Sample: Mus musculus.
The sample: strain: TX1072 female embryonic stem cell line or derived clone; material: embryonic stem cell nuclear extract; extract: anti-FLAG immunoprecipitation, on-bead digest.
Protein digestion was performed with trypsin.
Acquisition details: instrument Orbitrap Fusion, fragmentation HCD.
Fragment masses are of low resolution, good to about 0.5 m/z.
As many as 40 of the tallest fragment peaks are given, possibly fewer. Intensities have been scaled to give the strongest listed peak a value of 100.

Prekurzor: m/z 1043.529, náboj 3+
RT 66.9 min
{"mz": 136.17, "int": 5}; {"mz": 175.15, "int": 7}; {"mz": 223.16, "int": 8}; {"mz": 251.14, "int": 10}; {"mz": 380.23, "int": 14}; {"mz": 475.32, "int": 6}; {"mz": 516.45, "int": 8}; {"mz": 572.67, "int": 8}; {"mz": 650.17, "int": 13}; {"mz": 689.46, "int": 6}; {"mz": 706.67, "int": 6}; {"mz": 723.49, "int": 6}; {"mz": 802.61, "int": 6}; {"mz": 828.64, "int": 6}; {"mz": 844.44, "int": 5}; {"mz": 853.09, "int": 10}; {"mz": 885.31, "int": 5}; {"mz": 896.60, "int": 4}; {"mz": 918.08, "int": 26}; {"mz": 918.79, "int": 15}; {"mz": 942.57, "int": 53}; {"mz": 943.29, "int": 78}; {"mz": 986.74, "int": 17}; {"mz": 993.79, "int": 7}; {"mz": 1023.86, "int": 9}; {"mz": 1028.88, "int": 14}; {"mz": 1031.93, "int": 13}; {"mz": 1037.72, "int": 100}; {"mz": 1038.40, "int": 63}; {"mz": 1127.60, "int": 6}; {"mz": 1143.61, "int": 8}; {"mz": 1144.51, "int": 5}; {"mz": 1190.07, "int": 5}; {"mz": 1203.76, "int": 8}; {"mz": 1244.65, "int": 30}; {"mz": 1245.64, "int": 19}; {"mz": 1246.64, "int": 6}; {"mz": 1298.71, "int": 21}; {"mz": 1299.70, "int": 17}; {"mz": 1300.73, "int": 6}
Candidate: NFDRENVRIPGMLIIDTPGHESFSNLR as its M+1 isotope
Probability correct: 40%
Alternatives: anything else (prob. 60%)
Annotation: 175.15: y1, 723.49: y6, 1143.61: y10, 1244.65: y11, 918.08: y24+++, 1298.71: b11, 650.17: b11++, 828.64: b14++, 885.31: b15++, 942.57: b16++, 802.61: b21+++, 572.67: y10++ or b9++, 1245.64: y11 13C, 1299.70: b11 13C